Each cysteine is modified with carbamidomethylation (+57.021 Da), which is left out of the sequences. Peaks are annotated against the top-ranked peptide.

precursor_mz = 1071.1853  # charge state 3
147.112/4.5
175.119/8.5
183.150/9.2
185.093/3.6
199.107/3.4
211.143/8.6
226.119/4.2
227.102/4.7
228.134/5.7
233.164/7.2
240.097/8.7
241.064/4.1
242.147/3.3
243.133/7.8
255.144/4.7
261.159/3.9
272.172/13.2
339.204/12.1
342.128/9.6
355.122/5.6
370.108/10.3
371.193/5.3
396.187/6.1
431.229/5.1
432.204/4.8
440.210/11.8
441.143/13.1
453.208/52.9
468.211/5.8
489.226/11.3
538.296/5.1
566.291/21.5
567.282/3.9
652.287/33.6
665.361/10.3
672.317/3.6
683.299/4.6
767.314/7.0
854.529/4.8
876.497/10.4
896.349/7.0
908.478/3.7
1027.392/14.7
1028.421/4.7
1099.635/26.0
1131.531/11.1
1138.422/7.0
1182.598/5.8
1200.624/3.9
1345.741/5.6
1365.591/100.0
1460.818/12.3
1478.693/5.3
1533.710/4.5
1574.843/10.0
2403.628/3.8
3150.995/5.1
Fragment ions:
y_1 +R	175.119
y_2 +P	272.172
y_3 +C	432.204
y_4 +G	489.226
y_5 +Y	652.287
y_6 +D	767.314
y_7 +E	896.349
y_8 +M	1027.392
y_11 +PLQ	1365.591
y_11²⁺	683.299
y_12 +L	1478.693
b_2 +LF	261.159
b_12	1200.624
y_2-NH3	255.144
y_9-NH3	1138.422
b_4-H2O	431.229
a_2	233.164
int LP-CO	183.150
int SP	185.093
int LP	211.143
int GLG	228.134
int LE	243.133
int PLQ	339.204
int LEQ	371.193
Sequence: LFTSPAEQGLGVLEQYLPLQMEDYGCPR
Chance of being right: 0.90
Modifications: only the fixed ones; Elemental formula: C143H219N35O45S2; Precursor mass error: -0.8 ppm; Backbone bonds with an ion: 12 of 27

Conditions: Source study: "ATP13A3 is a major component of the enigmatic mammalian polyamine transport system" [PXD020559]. This sample is of Cricetulus griseus origin. The sample: strain: CHO cells; material: cells; extract: membrane fraction. Protease: trypsin. Analysis was carried out on Q Exactive HF. Peaks come from MaxQuant's processed lists, in which most multiply charged fragments are given as 1+.